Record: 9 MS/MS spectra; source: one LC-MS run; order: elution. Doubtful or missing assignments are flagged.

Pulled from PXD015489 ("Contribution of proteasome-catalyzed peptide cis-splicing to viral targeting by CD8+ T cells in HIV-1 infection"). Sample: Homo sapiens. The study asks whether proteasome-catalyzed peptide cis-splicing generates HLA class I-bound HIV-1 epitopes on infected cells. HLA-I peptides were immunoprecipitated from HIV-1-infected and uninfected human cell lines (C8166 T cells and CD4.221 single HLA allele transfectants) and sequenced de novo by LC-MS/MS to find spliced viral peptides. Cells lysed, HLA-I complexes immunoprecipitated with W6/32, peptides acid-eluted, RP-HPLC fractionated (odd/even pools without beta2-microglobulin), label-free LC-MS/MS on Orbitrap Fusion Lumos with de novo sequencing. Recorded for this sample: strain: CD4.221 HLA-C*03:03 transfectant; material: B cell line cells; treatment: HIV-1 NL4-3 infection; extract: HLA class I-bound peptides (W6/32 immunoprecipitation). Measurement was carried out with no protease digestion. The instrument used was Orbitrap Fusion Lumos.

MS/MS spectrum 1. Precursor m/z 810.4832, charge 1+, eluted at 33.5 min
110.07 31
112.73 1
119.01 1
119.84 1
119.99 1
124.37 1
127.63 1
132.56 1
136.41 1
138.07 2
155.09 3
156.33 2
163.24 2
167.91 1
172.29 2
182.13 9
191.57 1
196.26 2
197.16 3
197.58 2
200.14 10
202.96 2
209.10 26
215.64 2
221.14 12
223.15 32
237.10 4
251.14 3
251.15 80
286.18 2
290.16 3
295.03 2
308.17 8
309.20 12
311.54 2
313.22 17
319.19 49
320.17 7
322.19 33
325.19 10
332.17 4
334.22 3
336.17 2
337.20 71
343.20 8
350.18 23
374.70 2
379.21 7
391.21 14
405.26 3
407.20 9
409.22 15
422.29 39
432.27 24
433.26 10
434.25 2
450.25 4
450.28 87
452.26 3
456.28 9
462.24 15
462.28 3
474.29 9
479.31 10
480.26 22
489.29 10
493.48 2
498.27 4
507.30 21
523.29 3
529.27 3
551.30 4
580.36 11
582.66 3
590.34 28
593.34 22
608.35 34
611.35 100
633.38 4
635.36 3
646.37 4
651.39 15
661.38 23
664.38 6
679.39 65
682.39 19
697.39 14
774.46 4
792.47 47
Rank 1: KAHLGTAL
Certainty: 0.99
Assigned peaks:
| m/z | ion |
|---|---|
| 110.07 | H immonium |
| 200.14 | b2 |
| 209.10 | internal AH |
| 223.15 | internal HL-CO |
| 251.15 | internal HL |
| 286.18 | y3-H2O |
| 308.17 | internal HLG |
| 309.20 | a3 |
| 322.19 | internal AHL |
| 337.20 | b3 |
| 343.20 | y4-H2O |
| 379.21 | internal AHLG |
| 409.22 | internal HLGT |
| 422.29 | a4 |
| 432.27 | b4-H2O |
| 433.26 | b4-NH3 |
| 450.28 | b4 |
| 456.28 | y5-H2O |
| 474.29 | y5 |
| 479.31 | a5 |
| 489.29 | b5-H2O |
| 507.30 | b5 |
| 580.36 | a6 |
| 590.34 | b6-H2O |
| 593.34 | y6-H2O |
| 608.35 | b6 |
| 611.35 | y6 |
| 651.39 | a7 |
| 661.38 | b7-H2O |
| 664.38 | y7-H2O |
| 679.39 | b7 |
| 682.39 | y7 |
| 792.47 | prec-H2O |

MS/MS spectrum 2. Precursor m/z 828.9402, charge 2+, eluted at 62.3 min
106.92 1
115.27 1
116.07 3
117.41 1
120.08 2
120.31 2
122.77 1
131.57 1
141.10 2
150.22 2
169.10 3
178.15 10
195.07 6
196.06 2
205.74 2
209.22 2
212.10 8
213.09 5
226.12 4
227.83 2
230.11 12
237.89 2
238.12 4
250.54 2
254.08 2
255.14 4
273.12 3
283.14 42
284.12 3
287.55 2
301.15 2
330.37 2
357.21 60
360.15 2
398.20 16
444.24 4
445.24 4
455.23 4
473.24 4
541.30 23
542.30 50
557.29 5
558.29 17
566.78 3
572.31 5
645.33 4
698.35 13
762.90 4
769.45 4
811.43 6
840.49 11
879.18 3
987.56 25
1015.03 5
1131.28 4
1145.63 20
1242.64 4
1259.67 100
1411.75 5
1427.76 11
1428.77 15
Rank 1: KVIQAQTAFSANPANP
Certainty: 0.99
Assigned peaks:
| m/z | ion |
|---|---|
| 116.07 | y1 |
| 120.08 | F immonium |
| 212.10 | y2-H2O |
| 213.09 | y2-NH3 |
| 230.11 | y2 |
| 273.12 | internal SAN |
| 283.14 | y3-H2O |
| 284.12 | y3-NH3 |
| 301.15 | y3 |
| 398.20 | y4 |
| 762.90 | b15-NH3 2+ |
| 769.45 | b7 |
| 840.49 | b8 |
| 987.56 | b9 |
| 1145.63 | b11 |
| 1242.64 | b12-NH3 |
| 1259.67 | b12 |
| 1427.76 | b14 |
| 1428.77 | b14 M+1 |

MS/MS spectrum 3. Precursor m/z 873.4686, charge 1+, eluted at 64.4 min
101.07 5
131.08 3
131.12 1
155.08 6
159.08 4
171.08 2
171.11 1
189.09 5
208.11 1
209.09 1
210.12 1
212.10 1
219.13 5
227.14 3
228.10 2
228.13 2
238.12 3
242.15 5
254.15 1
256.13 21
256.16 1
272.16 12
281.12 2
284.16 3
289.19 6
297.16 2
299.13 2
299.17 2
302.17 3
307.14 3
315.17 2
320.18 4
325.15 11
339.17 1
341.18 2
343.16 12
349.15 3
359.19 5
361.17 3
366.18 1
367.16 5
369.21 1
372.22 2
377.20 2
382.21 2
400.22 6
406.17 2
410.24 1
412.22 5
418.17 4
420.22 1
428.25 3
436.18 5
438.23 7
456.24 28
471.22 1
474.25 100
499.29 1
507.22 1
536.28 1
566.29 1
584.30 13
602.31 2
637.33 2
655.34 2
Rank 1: TGIQPGTSL
Certainty: 0.99
Assigned peaks:
| m/z | ion |
|---|---|
| 101.07 | Q immonium |
| 131.08 | a2 |
| 155.08 | internal PG |
| 159.08 | b2 |
| 171.08 | internal TS-H2O |
| 171.11 | internal GI |
| 189.09 | internal TS |
| 219.13 | y2 |
| 238.12 | internal PGT-H2O |
| 242.15 | internal IQ |
| 256.13 | internal PGT |
| 272.16 | b3 |
| 299.17 | internal GIQ |
| 302.17 | y3-H2O |
| 320.18 | y3 |
| 343.16 | internal PGTS |
| 359.19 | y4-H2O |
| 372.22 | a4 |
| 377.20 | y4 |
| 382.21 | b4-H2O |
| 400.22 | b4 |
| 456.24 | y5-H2O |
| 474.25 | y5 |
| 536.28 | b6-H2O |
| 584.30 | y6-H2O |
| 602.31 | y6 |
| 637.33 | b7-H2O |
| 655.34 | b7 |

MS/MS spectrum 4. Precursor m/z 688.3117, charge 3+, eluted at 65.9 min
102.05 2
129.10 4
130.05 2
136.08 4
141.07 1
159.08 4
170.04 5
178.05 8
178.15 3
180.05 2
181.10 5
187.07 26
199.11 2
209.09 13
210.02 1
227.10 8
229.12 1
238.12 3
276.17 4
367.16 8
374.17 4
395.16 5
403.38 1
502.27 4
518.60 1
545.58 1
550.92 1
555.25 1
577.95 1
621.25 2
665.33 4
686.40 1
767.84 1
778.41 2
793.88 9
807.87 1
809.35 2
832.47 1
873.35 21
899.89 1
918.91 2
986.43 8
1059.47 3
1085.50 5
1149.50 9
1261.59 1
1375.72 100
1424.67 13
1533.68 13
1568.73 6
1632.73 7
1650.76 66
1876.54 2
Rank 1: EPGEPEFKYIGNM(ox)HGNEV
Certainty: 0.90
Assigned peaks:
| m/z | ion |
|---|---|
| 102.05 | a1 |
| 136.08 | Y immonium |
| 159.08 | internal GE-CO |
| 187.07 | internal GE |
| 199.11 | a2 |
| 209.09 | b2-H2O |
| 227.10 | b2 |
| 229.12 | y2-H2O |
| 276.17 | internal FK |
| 374.17 | internal PEF |
| 395.16 | b4-H2O |
| 502.27 | internal PEFK |
| 555.25 | y5 |
| 621.25 | b6-H2O |
| 665.33 | internal PEFKY |
| 778.41 | internal PEFKYI |
| 809.35 | y8-CH4SO |
| 873.35 | y8 |
| 899.89 | b16-H2O 2+ |
| 918.91 | y16 2+ |
| 986.43 | y9 |
| 1059.47 | b9-H2O |
| 1085.50 | y10-CH4SO |
| 1149.50 | y10 |
| 1424.67 | y12 |
| 1632.73 | y14-H2O |
| 1650.76 | y14 |

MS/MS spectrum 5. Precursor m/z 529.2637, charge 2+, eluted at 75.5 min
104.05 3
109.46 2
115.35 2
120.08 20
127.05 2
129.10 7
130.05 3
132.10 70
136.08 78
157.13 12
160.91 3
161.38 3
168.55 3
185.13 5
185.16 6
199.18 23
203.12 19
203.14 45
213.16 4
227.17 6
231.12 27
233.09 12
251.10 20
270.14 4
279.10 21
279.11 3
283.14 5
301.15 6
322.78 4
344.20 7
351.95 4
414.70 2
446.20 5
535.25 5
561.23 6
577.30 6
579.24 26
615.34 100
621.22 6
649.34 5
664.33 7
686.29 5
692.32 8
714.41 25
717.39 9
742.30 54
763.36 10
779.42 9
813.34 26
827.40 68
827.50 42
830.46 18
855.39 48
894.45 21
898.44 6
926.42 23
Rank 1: YDGKDYIAL
Certainty: 0.50
Could also be: YDGKDYLAL [0.50]
Assigned peaks for the leading candidate:
| m/z | ion |
|---|---|
| 132.10 | y1 |
| 136.08 | Y immonium |
| 185.13 | y2-H2O |
| 203.14 | y2 |
| 251.10 | a2 |
| 279.10 | b2 |
| 301.15 | internal DGK |
| 446.20 | b4-H2O |
| 561.23 | b5-H2O |
| 579.24 | b5 |
| 742.30 | b6 |
| 779.42 | y7 |
| 855.39 | b7 |
| 894.45 | y8 |
| 926.42 | b8 |

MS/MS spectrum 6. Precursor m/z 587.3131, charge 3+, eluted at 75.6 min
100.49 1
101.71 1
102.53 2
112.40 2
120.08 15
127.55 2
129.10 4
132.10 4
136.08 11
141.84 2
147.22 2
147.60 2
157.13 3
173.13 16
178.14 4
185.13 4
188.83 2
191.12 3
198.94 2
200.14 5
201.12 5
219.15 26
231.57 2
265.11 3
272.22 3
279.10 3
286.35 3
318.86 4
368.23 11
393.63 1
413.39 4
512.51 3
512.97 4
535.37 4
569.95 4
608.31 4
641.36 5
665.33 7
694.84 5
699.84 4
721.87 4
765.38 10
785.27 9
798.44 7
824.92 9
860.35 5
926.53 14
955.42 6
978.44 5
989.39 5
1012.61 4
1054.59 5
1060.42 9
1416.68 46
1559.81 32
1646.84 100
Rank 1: LSDYNIQKESTLHLV
Certainty: 0.99
Assigned peaks:
| m/z | ion |
|---|---|
| 136.08 | Y immonium |
| 173.13 | a2 |
| 201.12 | b2 |
| 279.10 | internal DY |
| 368.23 | y3 |
| 641.36 | y11 2+ |
| 765.38 | b13 2+ |
| 798.44 | y7 |
| 926.53 | y8 |
| 1054.59 | y9 |
| 1559.81 | y13 |
| 1646.84 | y14 |

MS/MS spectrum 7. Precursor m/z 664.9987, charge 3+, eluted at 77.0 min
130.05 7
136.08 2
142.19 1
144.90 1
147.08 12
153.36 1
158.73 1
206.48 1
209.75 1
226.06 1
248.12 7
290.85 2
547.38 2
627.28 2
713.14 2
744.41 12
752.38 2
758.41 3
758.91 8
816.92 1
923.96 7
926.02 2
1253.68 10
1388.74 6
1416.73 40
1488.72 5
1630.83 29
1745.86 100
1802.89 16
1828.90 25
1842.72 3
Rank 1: PGRGEPRFISVGYVDDTQ
Certainty: 0.90
Assigned peaks:
| m/z | ion |
|---|---|
| 130.05 | y1-NH3 |
| 136.08 | Y immonium |
| 147.08 | y1 |
| 248.12 | y2 |
| 758.41 | b14 2+ |
| 923.96 | b17 2+ |
| 1253.68 | b12 |
| 1388.74 | a13 |
| 1416.73 | b13 |
| 1630.83 | b15 |
| 1745.86 | b16 |
| 1828.90 | b17-H2O |

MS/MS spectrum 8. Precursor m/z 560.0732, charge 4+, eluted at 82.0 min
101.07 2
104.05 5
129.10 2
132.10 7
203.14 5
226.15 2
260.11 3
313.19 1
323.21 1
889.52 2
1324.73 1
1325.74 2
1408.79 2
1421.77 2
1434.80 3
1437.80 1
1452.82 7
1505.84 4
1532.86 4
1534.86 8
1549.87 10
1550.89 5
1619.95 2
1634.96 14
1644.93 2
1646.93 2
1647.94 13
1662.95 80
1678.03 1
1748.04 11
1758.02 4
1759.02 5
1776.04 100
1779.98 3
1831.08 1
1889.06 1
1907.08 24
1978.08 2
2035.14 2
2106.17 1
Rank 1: KPPKPVSKMRMATPLLMQAL
Certainty: 0.90
Assigned peaks:
| m/z | ion |
|---|---|
| 101.07 | Q immonium |
| 104.05 | M immonium |
| 132.10 | y1 |
| 203.14 | y2 |
| 226.15 | b2 |
| 260.11 | internal MQ |
| 313.19 | y3-H2O |
| 323.21 | b3 |
| 1434.80 | b13-H2O |
| 1452.82 | b13 |
| 1549.87 | b14 |
| 1634.96 | a15 |
| 1644.93 | b15-H2O |
| 1662.95 | b15 |
| 1748.04 | a16 |
| 1758.02 | b16-H2O |
| 1759.02 | b16-NH3 |
| 1776.04 | b16 |
| 1889.06 | b17-H2O |
| 1907.08 | b17 |
| 2035.14 | b18 |
| 2106.17 | b19 |

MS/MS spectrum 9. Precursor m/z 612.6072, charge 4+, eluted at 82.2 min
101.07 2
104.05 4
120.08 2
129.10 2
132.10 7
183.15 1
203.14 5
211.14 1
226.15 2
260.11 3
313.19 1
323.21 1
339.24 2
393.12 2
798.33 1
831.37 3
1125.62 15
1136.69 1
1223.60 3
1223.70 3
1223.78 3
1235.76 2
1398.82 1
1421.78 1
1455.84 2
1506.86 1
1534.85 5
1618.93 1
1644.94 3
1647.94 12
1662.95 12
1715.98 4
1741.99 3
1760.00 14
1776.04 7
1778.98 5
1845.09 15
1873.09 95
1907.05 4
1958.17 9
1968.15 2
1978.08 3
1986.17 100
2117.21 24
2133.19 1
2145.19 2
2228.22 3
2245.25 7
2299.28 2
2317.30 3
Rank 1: LPKPPKPVSKMRMATPLLMQAL
Certainty: 0.90
Assigned peaks:
| m/z | ion |
|---|---|
| 101.07 | Q immonium |
| 104.05 | M immonium |
| 132.10 | y1 |
| 183.15 | a2 |
| 203.14 | y2 |
| 211.14 | b2 |
| 226.15 | internal PK |
| 260.11 | internal MQ |
| 313.19 | y3-H2O |
| 323.21 | internal PKP |
| 339.24 | b3 |
| 1644.94 | b15-H2O |
| 1662.95 | b15 |
| 1741.99 | b16-H2O |
| 1760.00 | b16 |
| 1845.09 | a17 |
| 1873.09 | b17 |
| 1958.17 | a18 |
| 1968.15 | b18-H2O |
| 1986.17 | b18 |
| 2117.21 | b19 |
| 2245.25 | b20 |
| 2299.28 | b21-NH3 |
| 2317.30 | y21-NH3 |